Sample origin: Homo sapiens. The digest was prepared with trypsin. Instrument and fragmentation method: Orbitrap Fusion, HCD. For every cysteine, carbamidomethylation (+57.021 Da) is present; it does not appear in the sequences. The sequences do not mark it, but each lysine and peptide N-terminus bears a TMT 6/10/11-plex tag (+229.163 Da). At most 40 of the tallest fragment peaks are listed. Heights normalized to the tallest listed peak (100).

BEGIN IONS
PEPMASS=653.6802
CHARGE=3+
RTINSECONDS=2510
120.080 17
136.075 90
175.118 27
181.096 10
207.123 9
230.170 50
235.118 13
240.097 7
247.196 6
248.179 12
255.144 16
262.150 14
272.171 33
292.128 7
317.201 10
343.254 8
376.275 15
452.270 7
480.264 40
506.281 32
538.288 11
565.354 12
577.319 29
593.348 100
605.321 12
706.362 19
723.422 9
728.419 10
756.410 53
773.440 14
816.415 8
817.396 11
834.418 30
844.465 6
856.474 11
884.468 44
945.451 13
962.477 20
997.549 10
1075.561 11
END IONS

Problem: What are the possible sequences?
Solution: SYLYQLQQEAPHPR
Conf.: 0.99

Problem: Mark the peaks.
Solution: 175.118 (y1); 272.171 (y2); 506.281 (y4); 577.319 (y5); 706.362 (y6); 834.418 (y7); 962.477 (y8); 1075.561 (y9); 538.288 (y9(2+)); 317.201 (b1); 480.264 (b2); 593.348 (b3); 756.410 (b4); 884.468 (b5); 997.549 (b6); 255.144 (y2-NH3); 816.415 (y7-H2O); 817.396 (y7-NH3); 945.451 (y8-NH3); 452.270 (a2); 565.354 (a3); 728.419 (a4); 856.474 (a5); 207.123 (internal-PH-CO); 235.118 (internal-PH); 292.128 (internal-YQ); 136.075 (imm(Y)); 230.170 (whole tag)

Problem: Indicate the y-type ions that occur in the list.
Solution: y1, y2, y4, y5, y6, y7, y8 and y9.

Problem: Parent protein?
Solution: N-chimaerin (CHN1, P15882), residues 18 to 31.

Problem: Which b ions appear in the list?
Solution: b1, b2, b3, b4, b5 and b6.

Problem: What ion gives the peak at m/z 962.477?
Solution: The peak at m/z 962.477 is the ion y8, which here means the last 8 residues (QQEAPHPR), charge 1+.